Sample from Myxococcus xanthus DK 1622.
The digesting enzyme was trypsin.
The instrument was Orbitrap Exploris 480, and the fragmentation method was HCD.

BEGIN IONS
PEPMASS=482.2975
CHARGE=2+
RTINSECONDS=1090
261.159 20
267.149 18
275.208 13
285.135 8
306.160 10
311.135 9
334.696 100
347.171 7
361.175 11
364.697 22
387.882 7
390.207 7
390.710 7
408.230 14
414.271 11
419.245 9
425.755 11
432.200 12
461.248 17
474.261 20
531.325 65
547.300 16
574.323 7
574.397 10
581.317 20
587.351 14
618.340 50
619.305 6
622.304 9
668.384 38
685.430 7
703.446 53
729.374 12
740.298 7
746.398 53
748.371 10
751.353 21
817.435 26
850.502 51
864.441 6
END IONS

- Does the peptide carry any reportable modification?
  No modifications to list.

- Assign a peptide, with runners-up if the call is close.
  IFESLVKK (98%)

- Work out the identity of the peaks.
  b2+: 261.159
y2+: 275.208
b3+: 390.207
y7++: 425.755
y5+: 574.397
y6-H2O+: 685.430
y7+: 850.502

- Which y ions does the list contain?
  y2, y5 and y7.

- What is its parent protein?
  Gliding motility protein MglB (mglB, Q1DB03), residues 128 to 135.

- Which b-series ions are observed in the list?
  b2 and b3.

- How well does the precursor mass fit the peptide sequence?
  m/z calculated: 482.2973. Resulting error: +0.4 ppm.